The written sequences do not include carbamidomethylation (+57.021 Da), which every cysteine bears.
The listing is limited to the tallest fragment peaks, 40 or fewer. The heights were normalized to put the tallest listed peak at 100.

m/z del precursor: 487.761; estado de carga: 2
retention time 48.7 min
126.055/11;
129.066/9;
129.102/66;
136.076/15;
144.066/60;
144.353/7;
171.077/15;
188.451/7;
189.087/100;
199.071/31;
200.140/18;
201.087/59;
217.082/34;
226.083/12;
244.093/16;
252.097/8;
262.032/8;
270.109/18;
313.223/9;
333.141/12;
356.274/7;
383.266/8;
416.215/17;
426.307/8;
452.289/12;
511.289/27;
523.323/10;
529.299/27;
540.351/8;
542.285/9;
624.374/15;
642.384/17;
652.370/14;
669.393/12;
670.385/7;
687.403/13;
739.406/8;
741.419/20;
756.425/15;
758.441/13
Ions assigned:
333.141	y3
687.403	y6
758.441	y7
217.082	b2
416.215	b4
529.299	b5
642.384	b6
756.425	b7
201.087	y2-H2O
542.285	y5-NH3
669.393	y6-H2O
741.419	y7-NH3
199.071	b2-H2O
270.109	b3-H2O
511.289	b5-H2O
624.374	b6-H2O
739.406	b7-NH3
189.087	a2
200.140	internal AK
226.083	internal NE-H2O
244.093	internal NE
313.223	internal AKL
426.307	internal AKLL
Best candidate: DTAKLLNEA (very strong)
Modifications: none; Bonds covered: 6 of 8; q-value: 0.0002; Protein: Small ribosomal subunit protein mS23 (LOC113491881, A0A7E5V9B4); Protein positions: 141-149; Precursor neutral mass: 973.507 Da; Residues the ladder does not order: D1-T2, E8-A9

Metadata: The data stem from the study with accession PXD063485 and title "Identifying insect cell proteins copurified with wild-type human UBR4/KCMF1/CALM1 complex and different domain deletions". Species sampled: Trichoplusia ni. Digestion: Asp-N. Instrument used: Orbitrap Exploris 480. Fragmentation used: HCD.